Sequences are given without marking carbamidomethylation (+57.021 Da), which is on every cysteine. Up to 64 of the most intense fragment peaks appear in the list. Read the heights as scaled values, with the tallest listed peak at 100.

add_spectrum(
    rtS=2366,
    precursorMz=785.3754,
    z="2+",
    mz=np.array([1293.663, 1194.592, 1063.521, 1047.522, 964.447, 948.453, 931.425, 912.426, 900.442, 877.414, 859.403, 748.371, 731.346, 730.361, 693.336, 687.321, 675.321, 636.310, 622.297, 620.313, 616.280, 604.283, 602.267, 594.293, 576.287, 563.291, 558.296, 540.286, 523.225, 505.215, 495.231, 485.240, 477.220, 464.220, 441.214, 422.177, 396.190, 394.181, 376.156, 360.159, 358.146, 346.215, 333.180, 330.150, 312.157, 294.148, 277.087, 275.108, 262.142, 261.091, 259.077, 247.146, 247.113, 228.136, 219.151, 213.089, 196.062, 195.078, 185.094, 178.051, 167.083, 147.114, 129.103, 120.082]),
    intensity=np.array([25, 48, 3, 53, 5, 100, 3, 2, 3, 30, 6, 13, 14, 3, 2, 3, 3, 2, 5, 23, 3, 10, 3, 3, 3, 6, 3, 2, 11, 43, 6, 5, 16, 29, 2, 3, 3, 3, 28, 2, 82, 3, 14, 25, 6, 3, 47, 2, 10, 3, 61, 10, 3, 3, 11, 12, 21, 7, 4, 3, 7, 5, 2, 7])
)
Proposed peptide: EM[Oxidation]VFVAEQGVMADK, 99%
Matched intensity: 84% | Cleavages seen: 12 of 13 | Organism: Homo sapiens | Neutral mass: 1568.736 Da
Marked peaks: y9 948.453, b3-18 358.146, b2-18 259.077, y10 1047.522, y11 1194.592, b2 277.087, b4-18 505.215, y8 877.414, y4 464.220, b3 376.156, y12 1293.663, y6 620.313, y7-17 731.346, y3 333.180, y7 748.371, b2-64 213.089, internal VF-28 219.151, b4 523.225, y2 262.142, internal VF 247.146, b5-18 604.283, immonium F 120.082, b3-64 312.157, y5 563.291, a4 495.231, y8-18 859.403, y1 147.114, b5 622.297, internal M[Oxidation]VF 394.181, b6-18 675.321, y9-17 931.425, b5-64 558.296, y7-18 730.361, internal M[Oxidation]V 247.113, internal VFV 346.215, y1-18 129.103, b6 693.336

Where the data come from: The sample was obtained from Homo sapiens. Digestion: trypsin. Fragment ions were generated by HCD.